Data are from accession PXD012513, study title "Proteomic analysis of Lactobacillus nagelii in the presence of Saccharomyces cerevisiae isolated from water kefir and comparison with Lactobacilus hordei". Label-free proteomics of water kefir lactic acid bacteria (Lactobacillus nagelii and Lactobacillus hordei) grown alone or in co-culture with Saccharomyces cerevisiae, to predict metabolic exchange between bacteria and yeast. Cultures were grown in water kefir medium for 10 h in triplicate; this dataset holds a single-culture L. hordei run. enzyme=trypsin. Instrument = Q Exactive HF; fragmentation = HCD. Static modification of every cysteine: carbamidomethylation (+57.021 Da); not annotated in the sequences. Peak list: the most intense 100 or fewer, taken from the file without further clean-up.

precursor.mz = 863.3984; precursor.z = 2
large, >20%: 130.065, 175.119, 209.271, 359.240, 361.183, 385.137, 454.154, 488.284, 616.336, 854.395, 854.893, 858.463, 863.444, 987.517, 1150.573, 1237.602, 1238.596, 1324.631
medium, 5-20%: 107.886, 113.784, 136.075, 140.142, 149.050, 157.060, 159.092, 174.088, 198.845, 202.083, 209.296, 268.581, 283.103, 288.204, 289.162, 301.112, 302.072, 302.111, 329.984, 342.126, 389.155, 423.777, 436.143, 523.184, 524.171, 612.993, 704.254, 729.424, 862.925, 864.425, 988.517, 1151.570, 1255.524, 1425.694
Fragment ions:
* 175.119 = y1 +R
* 288.204 = y2 +I
* 359.240 = y3 +A
* 488.284 = y4 +E
* 616.336 = y5 +Q
* 729.424 = y6 +I
* 858.463 = y7 +E
* 987.517 = y8 +E
* 1150.573 = y9 +Y
* 1237.602 = y10 +S
* 1324.631 = y11 +S
* 1425.694 = y12 +T
* 301.112 = b3 +QGD
* 283.103 = b3-H2O
* 385.137 = b4-NH3
* 854.395 = precursor-H2O 2+
* 136.075 = immonium Y
* 854.893 = precursor-H2O 2+ iso1
* 988.517 = y8 iso1
* 1151.570 = y9 iso1
* 1238.596 = y10 iso1
Sequence: QGDTSSYEEIQEAIR (prob. 0.99)
PTMs: none | Chemical formula: C71H112N20O30 | Precursor error: -1.8 ppm | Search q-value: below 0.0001 | Protein's organism: Liquorilactobacillus hordei | Precursor neutral mass: 1724.782 Da